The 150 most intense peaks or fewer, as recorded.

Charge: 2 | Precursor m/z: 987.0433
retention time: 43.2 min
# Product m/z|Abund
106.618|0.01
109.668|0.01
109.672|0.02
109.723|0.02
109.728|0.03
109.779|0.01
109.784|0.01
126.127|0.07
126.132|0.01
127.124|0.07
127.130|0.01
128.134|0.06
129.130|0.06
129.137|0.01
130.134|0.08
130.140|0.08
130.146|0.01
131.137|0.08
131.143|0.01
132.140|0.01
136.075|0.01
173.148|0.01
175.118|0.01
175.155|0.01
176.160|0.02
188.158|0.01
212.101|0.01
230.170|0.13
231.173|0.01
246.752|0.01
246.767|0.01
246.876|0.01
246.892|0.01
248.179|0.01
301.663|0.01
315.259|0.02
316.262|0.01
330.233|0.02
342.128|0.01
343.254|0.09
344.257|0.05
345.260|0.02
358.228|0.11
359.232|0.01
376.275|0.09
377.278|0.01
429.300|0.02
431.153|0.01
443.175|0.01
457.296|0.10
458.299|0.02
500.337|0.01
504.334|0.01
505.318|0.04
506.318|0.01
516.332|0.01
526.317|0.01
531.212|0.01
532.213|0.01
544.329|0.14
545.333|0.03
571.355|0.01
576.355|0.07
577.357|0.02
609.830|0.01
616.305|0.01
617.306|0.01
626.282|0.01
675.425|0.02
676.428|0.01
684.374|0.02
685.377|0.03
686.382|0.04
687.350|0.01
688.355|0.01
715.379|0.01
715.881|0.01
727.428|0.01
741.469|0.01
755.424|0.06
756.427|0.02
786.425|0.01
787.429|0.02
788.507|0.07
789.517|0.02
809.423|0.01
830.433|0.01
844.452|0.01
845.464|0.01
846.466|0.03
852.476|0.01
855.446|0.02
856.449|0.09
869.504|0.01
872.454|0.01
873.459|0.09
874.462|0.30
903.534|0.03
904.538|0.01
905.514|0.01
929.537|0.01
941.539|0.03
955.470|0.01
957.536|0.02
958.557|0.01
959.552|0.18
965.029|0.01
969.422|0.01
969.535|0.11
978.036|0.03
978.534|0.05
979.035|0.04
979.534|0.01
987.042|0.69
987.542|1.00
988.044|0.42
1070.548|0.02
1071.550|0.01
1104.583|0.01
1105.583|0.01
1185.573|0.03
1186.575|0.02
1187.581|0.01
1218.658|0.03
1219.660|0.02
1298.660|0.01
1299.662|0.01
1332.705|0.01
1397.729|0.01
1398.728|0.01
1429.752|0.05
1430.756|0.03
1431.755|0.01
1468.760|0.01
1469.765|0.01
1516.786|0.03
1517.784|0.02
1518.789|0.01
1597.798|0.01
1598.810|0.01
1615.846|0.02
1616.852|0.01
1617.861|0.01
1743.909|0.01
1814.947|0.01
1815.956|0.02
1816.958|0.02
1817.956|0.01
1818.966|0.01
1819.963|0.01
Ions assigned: 376.28 is y1, 505.32 is y2, 576.36 is y3, 675.43 is y4, 788.51 is y5, 903.53 is y6, 1218.66 is y8, 609.83 is y8++, 1332.71 is y9, 1429.75 is y10, 715.38 is y10++, 1516.79 is y11, 1615.85 is y12, 358.23 is b1, 457.30 is b2, 544.33 is b3, 755.42 is b5, 852.48 is b6, 1070.55 is b7, 1185.57 is b8, 1298.66 is b9, 1397.73 is b10, 1468.76 is b11, 1597.80 is b12, 1104.58 is y7-NH3, 526.32 is b3-H2O, 330.23 is a1, 429.30 is a2, 516.33 is a3, 727.43 is a5, 978.04 is prec-H2O++, 978.53 is prec-NH3++, 987.04 is prec++, 431.15 is int(PW[+31.9898]D), 230.17 is cleaved tag, 126.13 is reporter ion, 126.13 is reporter ion, 127.12 is reporter ion, 127.13 is reporter ion, 128.13 is reporter ion, 129.13 is reporter ion, 129.14 is reporter ion, 130.13 is reporter ion, 130.14 is reporter ion, 130.15 is reporter ion, 131.14 is reporter ion, 131.14 is reporter ion, 132.14 is reporter ion iso1, 231.17 is cleaved tag iso1, 359.23 is b1 iso1, 377.28 is y1 iso1, 458.30 is b2 iso1, 506.32 is y2 iso1, 545.33 is b3 iso1, 577.36 is y3 iso1, 676.43 is y4 iso1, 715.88 is y10++ iso1, 756.43 is b5 iso1, 789.52 is y5 iso1, 904.54 is y6 iso1, 979.04 is prec-NH3++ iso1, 979.53 is prec-NH3++ iso2, 987.54 is prec++ iso1, 988.04 is prec++ iso2, 1071.55 is b7 iso1, 1105.58 is y7-NH3 iso1, 1186.58 is b8 iso1, 1187.58 is b8 iso2, 1219.66 is y8 iso1, 1299.66 is b9 iso1, 1398.73 is b10 iso1, 1430.76 is y10 iso1, 1431.76 is y10 iso2, 1469.77 is b11 iso1, 1517.78 is y11 iso1, 1518.79 is y11 iso2, 1598.81 is b12 iso1, 1616.85 is y12 iso1, 1617.86 is y12 iso2
Suggested sequence: [+229.1629]-QVSPNPW[+31.9898]DLVAEK[+229.1629]
Probability correct: 90%
Also possible: none in contention
Molecular formula: C83[13C]8H143N19[15N]2O27
Calculated monoisotopic mass: 1972.0671 Da
Share of listed intensity explained: 72%
Protein match: Small ribosomal subunit protein bS1 (DQK91_03295, A0A6P1ZKT8)
Location: 364-376
Stretches of unproven order: none

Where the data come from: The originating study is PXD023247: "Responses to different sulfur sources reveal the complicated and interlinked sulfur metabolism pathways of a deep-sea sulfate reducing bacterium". organism=Oceanidesulfovibrio marinus. Protease used: trypsin. Spectra from Q Exactive Plus, fragmentation method HCD.